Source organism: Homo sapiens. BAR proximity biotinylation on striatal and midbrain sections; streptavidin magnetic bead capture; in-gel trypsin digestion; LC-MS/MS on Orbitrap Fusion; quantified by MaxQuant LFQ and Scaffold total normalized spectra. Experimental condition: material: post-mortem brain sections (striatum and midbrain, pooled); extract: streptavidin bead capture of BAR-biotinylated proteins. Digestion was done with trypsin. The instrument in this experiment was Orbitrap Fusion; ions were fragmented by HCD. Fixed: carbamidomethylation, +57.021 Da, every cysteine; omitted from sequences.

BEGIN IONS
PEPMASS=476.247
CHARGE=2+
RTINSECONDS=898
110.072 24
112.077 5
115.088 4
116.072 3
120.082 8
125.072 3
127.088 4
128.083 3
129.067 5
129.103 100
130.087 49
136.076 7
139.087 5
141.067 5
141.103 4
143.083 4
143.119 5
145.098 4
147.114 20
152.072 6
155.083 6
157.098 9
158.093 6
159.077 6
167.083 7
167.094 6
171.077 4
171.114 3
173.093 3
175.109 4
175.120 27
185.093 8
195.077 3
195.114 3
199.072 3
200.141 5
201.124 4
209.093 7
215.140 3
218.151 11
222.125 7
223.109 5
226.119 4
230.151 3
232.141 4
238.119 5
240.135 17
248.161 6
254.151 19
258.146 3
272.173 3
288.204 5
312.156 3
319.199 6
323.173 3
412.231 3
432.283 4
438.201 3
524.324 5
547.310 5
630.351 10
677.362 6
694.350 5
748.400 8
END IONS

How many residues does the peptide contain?
Residue count: 8.

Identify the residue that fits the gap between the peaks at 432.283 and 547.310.
The distance between the peaks is 115.027, which fits the residue mass of aspartate (D), 115.027.

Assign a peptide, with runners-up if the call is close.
{"EKM[+15.9949]DLTAK": "near certain"}

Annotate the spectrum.
129.103 is y1-H2O; 130.087 is y1-NH3; 147.114 is y1; 200.141 is y2-H2O; 201.124 is y2-NH3; 218.151 is y2; 230.151 is a2; 240.135 is b2-H2O; 258.146 is b2; 319.199 is y3; 432.283 is y4; 547.310 is y5; 630.351 is y6-CH4SO; 694.350 is y6

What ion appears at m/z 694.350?
The m/z 694.350 peak is y6, meaning the last 6 residues (MDLTAK), charge 1+.

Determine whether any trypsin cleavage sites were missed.
Cleavage did not occur after K2; the total is 1.

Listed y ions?
y1, y2, y3, y4, y5 and y6.

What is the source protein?
Malate dehydrogenase, cytoplasmic (MDH1, P40925), residues 311 to 318.